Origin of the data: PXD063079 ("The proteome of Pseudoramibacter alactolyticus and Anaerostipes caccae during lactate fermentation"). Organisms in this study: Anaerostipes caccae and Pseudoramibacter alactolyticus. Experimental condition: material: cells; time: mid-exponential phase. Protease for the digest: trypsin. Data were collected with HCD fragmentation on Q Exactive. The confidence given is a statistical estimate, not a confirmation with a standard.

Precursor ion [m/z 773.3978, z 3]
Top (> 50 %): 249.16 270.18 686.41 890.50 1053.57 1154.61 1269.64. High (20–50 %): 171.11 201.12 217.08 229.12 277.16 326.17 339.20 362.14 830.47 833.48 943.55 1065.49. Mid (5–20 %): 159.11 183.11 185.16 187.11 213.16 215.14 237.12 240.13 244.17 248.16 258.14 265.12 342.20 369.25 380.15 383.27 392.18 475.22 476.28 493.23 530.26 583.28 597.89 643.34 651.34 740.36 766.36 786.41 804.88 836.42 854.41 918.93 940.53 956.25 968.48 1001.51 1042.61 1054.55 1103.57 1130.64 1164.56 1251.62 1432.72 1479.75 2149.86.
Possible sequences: {"IGVLVEVETDVVNDDIKEM[+15.9949]GK": "confident"}
PTMs: oxidation on M19 | Elemental formula: C99H168N24O37S | Calculated mass: 2317.1723 Da | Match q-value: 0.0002 | Stretches of unproven order: I1-G2, D10-V11, N13-D14, D15-K21
What each peak is:
- b2, 171.11
- y2-NH3, 187.11
- b3, 270.18
- int LVE, 342.20
- int GVLV, 369.25
- b4, 383.27
- y13^2, 740.36
- y14^2, 804.88
- y7, 836.42
- y15^2, 854.41
- y16^2, 918.93
- b9, 940.53
- y17^2, 968.48
- y9, 1065.49
- b11, 1154.61
- y10, 1164.56